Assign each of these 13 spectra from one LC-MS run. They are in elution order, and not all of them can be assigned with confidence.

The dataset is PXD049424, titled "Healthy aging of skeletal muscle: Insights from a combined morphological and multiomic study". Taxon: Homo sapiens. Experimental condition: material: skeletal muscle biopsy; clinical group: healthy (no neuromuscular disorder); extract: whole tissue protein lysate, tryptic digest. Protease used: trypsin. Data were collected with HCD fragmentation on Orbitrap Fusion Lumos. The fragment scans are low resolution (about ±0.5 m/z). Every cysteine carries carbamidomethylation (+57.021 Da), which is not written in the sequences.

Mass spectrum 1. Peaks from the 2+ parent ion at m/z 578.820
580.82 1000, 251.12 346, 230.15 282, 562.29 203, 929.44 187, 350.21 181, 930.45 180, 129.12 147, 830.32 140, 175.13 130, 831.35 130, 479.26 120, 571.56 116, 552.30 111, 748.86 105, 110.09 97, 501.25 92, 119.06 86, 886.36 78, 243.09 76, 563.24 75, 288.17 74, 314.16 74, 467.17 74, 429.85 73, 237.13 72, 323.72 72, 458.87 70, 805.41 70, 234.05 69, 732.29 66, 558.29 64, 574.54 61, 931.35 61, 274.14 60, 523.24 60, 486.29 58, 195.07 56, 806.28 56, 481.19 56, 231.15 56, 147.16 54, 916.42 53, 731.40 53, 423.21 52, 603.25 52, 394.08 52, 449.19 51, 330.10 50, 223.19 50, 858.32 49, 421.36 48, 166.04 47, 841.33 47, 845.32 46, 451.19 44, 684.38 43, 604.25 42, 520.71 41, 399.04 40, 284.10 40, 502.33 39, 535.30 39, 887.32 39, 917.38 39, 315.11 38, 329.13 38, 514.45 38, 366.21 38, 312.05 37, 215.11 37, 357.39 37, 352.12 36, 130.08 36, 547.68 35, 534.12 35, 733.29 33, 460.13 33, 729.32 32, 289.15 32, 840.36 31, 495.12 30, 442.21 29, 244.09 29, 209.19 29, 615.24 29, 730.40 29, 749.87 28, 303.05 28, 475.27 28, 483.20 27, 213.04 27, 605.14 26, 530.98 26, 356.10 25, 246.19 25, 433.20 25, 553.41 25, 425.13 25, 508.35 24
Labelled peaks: no assignments
Plausible peptides: none found

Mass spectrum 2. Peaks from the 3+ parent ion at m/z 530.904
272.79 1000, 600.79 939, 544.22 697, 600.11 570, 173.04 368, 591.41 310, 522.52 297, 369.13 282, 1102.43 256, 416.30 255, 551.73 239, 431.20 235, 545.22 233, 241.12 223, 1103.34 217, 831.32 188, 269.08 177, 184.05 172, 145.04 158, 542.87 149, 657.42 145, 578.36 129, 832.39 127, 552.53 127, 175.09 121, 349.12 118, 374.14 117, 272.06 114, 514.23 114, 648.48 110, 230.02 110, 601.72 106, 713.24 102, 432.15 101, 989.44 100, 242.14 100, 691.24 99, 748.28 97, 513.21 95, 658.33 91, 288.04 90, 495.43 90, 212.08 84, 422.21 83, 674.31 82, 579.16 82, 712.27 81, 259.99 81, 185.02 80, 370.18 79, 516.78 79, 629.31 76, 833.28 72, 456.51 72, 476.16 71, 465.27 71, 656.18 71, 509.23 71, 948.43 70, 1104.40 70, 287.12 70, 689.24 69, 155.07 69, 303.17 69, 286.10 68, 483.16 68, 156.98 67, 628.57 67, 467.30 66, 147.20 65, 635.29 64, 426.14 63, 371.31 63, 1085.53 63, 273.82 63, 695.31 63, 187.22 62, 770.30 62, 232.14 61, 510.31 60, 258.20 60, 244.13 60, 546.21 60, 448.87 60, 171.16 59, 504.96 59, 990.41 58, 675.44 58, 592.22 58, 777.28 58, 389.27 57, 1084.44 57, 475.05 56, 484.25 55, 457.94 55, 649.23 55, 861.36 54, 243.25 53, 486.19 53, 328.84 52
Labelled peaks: 175.09 [y1 +R], 303.17 [y2 +Q], 374.14 [y3 +A], 674.31 [y11²⁺], 600.11 [b10-H2O²⁺], 422.21 [b7-H2O²⁺ or y7-H2O²⁺], 431.20 [y7²⁺ or b7²⁺]
Plausible peptides:
1) DEDLQEMENLAQR [65%]

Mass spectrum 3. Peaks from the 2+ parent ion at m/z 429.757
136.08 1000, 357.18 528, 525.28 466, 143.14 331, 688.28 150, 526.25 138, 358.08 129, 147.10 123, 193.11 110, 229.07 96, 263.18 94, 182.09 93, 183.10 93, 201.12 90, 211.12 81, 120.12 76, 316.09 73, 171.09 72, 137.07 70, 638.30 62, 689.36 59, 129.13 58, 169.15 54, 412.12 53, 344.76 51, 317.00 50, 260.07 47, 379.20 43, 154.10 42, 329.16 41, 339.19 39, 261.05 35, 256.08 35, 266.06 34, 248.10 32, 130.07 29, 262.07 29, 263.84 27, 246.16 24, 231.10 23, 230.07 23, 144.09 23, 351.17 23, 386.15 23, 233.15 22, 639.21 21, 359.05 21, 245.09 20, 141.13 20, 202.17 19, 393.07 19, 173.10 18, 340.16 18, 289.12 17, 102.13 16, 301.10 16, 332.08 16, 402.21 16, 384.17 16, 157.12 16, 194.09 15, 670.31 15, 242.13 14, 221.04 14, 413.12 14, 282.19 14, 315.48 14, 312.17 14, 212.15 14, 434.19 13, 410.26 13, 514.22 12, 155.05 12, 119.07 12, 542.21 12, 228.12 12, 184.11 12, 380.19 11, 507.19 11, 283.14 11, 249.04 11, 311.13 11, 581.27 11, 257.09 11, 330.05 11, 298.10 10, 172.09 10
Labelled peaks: no assignments
Plausible peptides: no peptide assigned

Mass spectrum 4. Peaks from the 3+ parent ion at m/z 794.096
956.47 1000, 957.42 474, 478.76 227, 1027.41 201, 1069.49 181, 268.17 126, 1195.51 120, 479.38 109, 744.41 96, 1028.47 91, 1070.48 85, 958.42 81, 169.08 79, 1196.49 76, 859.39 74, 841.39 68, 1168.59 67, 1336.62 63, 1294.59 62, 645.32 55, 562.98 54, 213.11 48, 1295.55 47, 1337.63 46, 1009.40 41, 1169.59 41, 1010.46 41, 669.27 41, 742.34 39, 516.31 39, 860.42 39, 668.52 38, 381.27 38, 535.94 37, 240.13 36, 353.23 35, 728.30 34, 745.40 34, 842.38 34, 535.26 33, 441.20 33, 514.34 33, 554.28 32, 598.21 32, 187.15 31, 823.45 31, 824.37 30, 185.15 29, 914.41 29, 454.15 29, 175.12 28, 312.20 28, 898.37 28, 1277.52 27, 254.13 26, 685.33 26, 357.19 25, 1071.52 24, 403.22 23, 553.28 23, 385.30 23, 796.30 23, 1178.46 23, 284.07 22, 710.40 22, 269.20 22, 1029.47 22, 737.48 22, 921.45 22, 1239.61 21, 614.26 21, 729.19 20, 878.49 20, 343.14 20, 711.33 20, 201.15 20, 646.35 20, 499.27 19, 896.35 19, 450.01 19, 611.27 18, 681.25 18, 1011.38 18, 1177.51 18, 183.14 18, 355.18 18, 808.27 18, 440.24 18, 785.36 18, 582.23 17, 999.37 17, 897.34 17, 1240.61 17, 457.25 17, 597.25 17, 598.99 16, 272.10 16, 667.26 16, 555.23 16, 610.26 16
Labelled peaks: 175.12 [y1 +R], 385.30 [y3 +IP], 956.47 [y8], 1070.48 [y9 +N], 213.11 [b2 +VL], 1069.49 [b9], 254.13 [y2-H2O], 1294.59 [y11-NH3], 185.15 [a2], 478.76 [b8²⁺ or y8²⁺], 957.42 [y8 M+1], 1071.52 [y9 M+1], 1295.55 [y11-NH3 M+1]
Plausible peptides:
1) VLHQDPHELQLNQSKNNIPR [30%]
2) VILDKYYFLCGQPLHFIPR isolated at M+1 [15%]
Another sequence also explains some of the peaks.

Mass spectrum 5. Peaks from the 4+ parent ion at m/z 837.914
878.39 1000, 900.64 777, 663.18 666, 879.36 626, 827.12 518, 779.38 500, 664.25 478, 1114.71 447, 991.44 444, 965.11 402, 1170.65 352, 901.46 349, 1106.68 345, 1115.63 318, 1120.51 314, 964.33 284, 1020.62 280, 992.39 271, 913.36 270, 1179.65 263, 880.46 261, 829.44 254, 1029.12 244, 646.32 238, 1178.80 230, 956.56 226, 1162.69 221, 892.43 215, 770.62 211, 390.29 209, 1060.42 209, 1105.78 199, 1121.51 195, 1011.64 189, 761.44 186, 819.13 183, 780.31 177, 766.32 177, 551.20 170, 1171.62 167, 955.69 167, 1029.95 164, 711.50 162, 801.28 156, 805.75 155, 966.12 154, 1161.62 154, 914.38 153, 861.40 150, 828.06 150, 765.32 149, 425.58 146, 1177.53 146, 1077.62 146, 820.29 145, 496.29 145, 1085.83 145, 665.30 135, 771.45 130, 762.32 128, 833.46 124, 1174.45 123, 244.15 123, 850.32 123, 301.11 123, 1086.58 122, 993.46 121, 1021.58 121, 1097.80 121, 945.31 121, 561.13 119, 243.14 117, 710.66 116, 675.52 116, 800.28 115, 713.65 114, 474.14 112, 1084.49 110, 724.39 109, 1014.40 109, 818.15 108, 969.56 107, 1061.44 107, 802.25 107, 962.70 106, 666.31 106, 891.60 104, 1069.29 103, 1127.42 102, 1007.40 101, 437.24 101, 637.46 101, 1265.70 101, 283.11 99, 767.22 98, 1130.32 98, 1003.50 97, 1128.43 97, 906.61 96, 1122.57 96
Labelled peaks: no assignments
Plausible peptides: not identified

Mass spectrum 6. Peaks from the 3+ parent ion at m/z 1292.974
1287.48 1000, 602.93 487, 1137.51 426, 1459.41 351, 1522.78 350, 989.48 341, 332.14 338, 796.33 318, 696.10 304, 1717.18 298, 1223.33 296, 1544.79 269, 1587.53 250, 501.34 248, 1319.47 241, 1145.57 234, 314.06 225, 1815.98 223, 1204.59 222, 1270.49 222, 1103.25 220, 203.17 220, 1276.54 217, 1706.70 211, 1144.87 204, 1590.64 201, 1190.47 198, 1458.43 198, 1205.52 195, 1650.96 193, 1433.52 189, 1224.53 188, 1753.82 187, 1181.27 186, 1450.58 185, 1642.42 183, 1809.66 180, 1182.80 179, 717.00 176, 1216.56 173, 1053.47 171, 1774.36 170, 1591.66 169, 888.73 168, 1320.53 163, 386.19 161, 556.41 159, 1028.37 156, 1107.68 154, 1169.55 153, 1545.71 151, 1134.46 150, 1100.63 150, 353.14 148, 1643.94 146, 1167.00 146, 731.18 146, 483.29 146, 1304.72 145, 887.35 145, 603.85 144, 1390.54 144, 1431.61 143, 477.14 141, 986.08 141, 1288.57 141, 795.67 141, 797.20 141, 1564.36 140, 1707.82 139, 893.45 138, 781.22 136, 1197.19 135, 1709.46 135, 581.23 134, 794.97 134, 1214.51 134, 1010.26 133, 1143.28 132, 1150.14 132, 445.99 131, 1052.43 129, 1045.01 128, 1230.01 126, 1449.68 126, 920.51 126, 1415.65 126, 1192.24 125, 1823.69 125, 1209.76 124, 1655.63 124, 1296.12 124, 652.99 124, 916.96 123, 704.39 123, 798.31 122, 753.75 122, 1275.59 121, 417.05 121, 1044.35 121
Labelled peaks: no assignments
Plausible peptides: none found

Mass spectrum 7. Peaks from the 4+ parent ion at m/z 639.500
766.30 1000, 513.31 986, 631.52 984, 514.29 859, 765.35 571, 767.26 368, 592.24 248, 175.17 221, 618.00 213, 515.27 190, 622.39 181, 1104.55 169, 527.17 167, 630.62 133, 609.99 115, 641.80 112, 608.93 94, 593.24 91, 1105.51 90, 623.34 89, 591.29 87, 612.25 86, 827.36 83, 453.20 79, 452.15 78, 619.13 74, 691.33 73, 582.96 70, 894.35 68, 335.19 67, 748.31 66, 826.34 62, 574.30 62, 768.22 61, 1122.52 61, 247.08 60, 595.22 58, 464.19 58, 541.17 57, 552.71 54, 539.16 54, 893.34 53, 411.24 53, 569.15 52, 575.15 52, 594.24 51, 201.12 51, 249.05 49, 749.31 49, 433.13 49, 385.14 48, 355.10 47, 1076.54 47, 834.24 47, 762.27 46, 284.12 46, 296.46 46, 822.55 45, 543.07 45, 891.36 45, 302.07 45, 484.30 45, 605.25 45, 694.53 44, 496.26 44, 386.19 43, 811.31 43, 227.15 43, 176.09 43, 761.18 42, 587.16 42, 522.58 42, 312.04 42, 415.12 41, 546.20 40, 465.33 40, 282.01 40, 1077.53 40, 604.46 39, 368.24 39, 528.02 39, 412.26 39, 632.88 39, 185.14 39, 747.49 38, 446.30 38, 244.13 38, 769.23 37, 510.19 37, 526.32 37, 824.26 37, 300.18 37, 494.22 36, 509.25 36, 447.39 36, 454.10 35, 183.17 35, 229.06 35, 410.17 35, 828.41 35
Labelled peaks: no assignments
Plausible peptides: no confident match

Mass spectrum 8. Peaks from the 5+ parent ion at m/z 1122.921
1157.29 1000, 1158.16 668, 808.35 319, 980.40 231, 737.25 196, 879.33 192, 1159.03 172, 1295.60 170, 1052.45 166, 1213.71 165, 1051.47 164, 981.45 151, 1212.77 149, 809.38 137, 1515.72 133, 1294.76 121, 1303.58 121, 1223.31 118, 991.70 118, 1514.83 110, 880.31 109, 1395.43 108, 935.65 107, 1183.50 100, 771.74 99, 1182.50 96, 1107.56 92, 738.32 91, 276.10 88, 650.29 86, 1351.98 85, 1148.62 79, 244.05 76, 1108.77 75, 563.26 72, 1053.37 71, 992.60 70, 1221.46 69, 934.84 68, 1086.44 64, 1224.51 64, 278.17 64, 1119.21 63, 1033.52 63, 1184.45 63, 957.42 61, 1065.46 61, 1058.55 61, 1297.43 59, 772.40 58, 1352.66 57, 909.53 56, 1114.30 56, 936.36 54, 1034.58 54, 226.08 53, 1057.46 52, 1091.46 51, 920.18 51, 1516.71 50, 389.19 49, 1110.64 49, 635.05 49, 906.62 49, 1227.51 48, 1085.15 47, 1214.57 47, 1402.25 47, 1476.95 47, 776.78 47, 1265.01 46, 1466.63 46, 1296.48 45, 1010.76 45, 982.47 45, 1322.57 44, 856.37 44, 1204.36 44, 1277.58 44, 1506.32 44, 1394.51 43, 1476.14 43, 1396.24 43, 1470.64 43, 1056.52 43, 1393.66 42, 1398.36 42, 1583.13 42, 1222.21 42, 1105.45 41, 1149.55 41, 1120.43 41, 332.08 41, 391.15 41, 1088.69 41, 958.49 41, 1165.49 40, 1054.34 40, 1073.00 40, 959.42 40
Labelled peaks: no assignments
Plausible peptides: none found

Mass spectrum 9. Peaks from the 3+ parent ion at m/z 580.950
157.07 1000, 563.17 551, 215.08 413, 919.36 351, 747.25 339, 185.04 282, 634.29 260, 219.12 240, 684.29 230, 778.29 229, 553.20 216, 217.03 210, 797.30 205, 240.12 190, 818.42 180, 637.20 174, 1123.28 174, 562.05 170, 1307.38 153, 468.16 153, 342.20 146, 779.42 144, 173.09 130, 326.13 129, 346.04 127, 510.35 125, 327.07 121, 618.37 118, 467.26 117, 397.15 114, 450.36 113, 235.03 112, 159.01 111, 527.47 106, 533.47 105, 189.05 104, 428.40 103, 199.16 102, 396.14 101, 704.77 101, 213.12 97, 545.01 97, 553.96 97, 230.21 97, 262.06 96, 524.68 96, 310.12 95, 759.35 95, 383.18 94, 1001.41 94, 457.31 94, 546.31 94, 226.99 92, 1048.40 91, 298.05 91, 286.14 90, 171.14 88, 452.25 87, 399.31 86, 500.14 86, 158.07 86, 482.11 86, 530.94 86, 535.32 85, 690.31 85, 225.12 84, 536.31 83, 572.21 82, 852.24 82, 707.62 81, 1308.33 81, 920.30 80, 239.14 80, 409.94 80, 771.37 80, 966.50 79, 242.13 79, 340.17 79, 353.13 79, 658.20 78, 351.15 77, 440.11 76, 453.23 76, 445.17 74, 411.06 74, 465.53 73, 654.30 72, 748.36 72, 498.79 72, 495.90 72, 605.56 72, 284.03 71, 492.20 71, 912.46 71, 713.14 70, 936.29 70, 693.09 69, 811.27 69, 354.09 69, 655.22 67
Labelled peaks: no assignments
Plausible peptides: no reliable match

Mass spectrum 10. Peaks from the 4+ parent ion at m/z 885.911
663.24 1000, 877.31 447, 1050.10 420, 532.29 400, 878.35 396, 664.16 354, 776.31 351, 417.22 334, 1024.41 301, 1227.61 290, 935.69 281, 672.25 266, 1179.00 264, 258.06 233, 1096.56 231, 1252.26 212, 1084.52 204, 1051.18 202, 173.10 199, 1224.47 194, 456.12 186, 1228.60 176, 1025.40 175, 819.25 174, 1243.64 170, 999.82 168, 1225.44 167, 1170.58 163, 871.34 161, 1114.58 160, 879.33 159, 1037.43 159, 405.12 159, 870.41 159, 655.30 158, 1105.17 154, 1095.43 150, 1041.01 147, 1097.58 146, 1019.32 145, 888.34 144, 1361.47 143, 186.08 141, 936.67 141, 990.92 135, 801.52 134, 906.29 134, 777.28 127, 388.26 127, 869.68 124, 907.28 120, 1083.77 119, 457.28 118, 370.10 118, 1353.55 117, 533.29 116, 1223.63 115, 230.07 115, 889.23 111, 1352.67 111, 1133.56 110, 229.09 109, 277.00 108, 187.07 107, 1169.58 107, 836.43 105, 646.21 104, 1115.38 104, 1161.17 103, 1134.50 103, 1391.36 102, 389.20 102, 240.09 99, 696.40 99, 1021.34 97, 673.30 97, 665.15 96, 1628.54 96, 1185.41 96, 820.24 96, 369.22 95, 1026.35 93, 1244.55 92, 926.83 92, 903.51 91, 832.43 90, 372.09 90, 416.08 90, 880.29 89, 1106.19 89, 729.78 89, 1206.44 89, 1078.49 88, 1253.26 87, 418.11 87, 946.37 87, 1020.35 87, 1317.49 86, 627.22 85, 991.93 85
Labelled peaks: no assignments
Plausible peptides: unidentified

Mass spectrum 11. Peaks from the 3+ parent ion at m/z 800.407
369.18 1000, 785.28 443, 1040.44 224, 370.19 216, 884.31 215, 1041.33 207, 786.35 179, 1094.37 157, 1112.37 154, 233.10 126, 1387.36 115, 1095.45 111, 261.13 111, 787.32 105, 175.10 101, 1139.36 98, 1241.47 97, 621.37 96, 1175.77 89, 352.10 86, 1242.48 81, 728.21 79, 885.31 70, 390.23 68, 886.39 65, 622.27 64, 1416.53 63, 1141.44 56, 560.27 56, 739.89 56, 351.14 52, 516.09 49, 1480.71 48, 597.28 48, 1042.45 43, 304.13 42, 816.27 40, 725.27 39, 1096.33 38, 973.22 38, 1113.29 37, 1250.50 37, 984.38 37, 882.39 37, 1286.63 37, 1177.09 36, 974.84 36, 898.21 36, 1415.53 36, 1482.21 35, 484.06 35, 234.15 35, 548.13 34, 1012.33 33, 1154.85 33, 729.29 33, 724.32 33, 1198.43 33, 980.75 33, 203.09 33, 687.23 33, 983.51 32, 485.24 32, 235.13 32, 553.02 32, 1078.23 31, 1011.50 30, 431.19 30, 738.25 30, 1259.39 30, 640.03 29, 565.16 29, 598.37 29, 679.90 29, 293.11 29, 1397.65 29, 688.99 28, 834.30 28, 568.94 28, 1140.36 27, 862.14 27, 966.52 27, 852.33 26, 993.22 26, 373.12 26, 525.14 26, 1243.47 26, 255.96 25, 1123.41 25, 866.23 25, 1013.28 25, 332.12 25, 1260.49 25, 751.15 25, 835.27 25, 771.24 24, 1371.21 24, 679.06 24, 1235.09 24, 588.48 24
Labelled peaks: no assignments
Plausible peptides: no peptide assigned

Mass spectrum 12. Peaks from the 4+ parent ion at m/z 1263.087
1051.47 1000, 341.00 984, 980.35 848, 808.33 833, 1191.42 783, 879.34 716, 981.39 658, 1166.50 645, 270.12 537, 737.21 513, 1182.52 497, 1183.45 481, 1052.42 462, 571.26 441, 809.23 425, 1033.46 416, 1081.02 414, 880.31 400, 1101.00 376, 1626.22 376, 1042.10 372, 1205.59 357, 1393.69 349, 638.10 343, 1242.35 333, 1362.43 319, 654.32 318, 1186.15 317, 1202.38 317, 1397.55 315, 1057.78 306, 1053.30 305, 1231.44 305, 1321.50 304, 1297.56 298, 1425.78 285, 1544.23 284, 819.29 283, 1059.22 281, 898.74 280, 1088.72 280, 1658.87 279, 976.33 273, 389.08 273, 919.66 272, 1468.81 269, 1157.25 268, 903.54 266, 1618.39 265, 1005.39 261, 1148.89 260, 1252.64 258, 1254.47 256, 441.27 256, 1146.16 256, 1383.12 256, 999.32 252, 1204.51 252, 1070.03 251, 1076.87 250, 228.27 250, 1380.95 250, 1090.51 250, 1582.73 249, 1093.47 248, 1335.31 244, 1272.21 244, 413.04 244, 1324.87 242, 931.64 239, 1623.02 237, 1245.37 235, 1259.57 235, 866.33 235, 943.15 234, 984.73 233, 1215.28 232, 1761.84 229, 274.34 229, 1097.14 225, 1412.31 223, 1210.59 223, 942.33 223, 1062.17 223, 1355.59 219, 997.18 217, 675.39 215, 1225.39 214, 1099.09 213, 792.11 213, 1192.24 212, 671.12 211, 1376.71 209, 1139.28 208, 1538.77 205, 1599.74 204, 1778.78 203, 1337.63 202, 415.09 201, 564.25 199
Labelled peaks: no assignments
Plausible peptides: none found

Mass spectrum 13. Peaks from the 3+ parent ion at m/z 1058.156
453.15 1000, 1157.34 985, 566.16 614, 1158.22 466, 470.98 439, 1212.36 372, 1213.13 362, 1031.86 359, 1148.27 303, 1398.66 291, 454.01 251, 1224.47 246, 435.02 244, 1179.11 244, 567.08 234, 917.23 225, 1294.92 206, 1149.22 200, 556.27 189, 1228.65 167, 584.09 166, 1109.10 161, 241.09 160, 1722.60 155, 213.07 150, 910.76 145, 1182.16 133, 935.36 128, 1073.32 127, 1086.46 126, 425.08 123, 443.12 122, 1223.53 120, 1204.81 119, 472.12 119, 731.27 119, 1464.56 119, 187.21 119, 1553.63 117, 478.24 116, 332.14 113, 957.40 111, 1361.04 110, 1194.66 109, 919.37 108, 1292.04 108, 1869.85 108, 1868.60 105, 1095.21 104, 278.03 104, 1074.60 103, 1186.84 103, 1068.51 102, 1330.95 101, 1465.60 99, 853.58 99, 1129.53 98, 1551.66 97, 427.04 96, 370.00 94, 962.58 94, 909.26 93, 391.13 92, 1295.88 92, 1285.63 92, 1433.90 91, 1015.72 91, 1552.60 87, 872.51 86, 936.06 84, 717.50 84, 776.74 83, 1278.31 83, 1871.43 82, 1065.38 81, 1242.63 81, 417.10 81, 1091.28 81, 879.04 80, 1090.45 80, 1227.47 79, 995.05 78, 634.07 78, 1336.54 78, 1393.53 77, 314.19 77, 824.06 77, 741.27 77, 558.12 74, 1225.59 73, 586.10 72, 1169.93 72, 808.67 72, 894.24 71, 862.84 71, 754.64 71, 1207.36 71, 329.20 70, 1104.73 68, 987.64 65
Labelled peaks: no assignments
Plausible peptides: no confident match